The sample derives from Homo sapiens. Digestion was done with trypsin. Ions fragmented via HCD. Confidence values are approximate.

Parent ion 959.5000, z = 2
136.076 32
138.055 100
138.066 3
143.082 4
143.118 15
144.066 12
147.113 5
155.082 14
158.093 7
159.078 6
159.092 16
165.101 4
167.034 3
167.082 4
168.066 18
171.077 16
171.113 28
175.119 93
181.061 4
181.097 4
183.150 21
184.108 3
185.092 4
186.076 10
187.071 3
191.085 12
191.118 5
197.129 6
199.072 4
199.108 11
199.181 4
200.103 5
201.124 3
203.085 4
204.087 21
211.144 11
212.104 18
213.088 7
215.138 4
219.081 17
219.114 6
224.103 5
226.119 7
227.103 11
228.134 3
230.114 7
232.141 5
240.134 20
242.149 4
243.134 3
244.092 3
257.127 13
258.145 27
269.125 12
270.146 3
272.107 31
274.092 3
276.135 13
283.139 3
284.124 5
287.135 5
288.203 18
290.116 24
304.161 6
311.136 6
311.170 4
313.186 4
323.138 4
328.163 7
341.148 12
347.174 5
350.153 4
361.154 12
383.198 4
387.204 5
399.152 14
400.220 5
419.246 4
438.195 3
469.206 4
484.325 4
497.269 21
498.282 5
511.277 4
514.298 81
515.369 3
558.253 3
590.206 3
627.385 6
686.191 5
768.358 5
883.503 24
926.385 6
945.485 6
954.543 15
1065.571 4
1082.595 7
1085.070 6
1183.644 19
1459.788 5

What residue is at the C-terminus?
R, that is, arginine.

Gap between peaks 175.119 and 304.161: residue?
It works out to 129.042, which fits glutamate (E) (residue mass 129.043).

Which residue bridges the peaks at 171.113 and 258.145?
Gap of 87.032 observed, consistent with residue mass 87.032 for serine (S).

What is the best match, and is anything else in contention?
VASMAFQTQAGAQIPIER (0.99)

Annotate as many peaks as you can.
175.12 = y1 +R, 304.16 = y2 +E, 514.30 = y4 +PI, 627.39 = y5 +I, 883.50 = y8 +GAQ, 954.54 = y9 +A, 1082.60 = y10 +Q, 1183.64 = y11 +T, 171.11 = b2 +VA, 258.15 = b3 +S, 158.09 = y1-NH3, 287.14 = y2-NH3, 400.22 = y3-NH3, 497.27 = y4-NH3, 1065.57 = y10-NH3, 240.13 = b3-H2O, 143.12 = a2, 200.10 = int(AGA), 257.13 = int(QAG), 272.11 = int(ASM-H2O), 290.12 = int(ASM), 313.19 = int(AQI), 328.16 = int(QAGA), 347.17 = int(AFQ), 350.15 = int(MAF), 361.15 = int(ASMA)

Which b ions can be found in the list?
b2 and b3.

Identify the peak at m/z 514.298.
The peak at m/z 514.298 is assigned to y4, which represents the last 4 residues (PIER), charge 1+.

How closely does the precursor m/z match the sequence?
The error is +4.0 ppm, given a calculated m/z of 959.4962.